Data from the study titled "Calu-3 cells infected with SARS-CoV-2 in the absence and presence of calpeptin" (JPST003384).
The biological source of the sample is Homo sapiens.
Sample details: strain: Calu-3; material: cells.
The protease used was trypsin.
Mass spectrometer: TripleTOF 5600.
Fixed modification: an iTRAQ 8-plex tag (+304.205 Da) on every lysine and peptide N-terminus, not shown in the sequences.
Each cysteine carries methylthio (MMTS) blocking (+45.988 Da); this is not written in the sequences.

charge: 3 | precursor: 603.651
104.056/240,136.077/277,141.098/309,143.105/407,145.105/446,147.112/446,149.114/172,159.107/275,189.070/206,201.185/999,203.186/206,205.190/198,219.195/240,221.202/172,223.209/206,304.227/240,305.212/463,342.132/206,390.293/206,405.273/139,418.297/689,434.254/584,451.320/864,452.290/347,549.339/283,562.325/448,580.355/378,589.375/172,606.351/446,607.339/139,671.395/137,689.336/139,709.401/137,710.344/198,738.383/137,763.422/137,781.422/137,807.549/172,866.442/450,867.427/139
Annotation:
- y1, 451.320
- y2, 580.355
- y3, 709.401
- b1, 418.297
- b2, 549.339
- b3, 606.351
- b5, 866.442
- cleaved tag, 305.212
Likeliest peptide: IMGMEFSEEK
Certainty: 99%
PTMs: only the fixed ones; Chemical formula: C65[13C]14H129N17[15N]2O24S2; Calculated monoisotopic mass: 1807.9310 Da; Bond coverage: 7 of 9; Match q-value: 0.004; Protein: Mitogen-activated protein kinase 13 (MAPK13, O15264); Position in protein: 117-126; Neutral mass: 1807.931 Da